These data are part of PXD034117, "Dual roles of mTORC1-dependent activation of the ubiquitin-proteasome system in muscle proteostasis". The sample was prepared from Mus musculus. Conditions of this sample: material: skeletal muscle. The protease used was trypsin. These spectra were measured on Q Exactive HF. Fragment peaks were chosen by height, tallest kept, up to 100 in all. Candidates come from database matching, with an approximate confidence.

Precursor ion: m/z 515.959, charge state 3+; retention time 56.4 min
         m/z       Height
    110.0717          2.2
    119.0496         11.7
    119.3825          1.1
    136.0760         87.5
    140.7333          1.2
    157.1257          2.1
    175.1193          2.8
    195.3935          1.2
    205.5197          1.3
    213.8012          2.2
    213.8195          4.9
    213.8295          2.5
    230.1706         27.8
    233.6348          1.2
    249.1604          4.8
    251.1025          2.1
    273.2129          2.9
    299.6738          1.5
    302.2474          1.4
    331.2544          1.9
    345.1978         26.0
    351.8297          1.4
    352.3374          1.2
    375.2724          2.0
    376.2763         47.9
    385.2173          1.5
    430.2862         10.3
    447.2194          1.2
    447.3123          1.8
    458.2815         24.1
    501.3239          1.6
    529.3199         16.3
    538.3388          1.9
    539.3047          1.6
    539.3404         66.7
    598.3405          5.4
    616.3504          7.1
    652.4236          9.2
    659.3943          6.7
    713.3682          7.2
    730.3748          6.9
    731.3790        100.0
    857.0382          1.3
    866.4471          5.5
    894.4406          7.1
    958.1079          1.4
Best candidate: (+229.16)-DIASDYLYK(+229.16) (prob. 0.99)
Modifications: a TMT 6/10/11-plex tag on the N-terminus and a TMT 6/10/11-plex tag on K9
Formula: C66[13C]8H114N12[15N]2O21
Calculated mass: 1544.8492 Da
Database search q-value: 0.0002
Order taken from the database: none
Fragment matches:
731.3790 → b5
136.0760 → imm. Y
539.3404 → y2
376.2763 → y1
230.1706 → tag ion
345.1978 → b1
458.2815 → b2
529.3199 → b3
430.2862 → a2
652.4236 → y3
713.3682 → b5-H2O
894.4406 → b6
616.3504 → b4
866.4471 → a6
598.3405 → b4-H2O
501.3239 → a3